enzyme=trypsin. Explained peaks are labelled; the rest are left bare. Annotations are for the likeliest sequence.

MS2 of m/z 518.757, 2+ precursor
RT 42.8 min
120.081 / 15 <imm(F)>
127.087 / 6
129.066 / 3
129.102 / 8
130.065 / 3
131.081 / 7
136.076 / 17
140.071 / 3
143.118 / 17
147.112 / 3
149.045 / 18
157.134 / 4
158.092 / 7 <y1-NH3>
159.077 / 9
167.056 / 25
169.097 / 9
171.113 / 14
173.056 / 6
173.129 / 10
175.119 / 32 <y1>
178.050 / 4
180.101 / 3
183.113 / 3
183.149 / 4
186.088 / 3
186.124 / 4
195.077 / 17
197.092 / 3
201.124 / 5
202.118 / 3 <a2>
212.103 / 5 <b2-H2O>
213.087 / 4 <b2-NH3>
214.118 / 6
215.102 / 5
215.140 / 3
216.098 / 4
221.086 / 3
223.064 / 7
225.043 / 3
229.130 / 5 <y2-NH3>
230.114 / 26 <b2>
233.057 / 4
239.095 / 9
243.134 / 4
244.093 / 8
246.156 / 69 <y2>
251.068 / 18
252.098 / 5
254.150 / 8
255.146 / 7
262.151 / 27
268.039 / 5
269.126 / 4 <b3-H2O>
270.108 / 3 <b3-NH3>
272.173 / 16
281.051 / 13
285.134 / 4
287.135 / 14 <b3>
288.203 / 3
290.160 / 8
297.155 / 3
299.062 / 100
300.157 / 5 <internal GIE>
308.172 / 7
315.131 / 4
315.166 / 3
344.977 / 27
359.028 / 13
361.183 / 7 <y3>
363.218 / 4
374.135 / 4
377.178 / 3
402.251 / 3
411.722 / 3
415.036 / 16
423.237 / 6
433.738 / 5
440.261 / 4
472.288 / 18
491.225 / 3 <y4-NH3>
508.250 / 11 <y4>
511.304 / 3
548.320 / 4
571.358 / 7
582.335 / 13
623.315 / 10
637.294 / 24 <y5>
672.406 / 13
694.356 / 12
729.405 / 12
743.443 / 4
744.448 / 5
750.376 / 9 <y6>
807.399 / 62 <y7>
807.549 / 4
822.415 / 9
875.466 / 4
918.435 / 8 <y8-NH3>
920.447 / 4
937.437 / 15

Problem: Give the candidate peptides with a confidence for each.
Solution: TQGIEFDAR (confident)

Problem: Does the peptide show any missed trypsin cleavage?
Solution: No missed cleavages.

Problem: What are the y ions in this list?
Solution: y1, y2, y3, y4, y5, y6 and y7.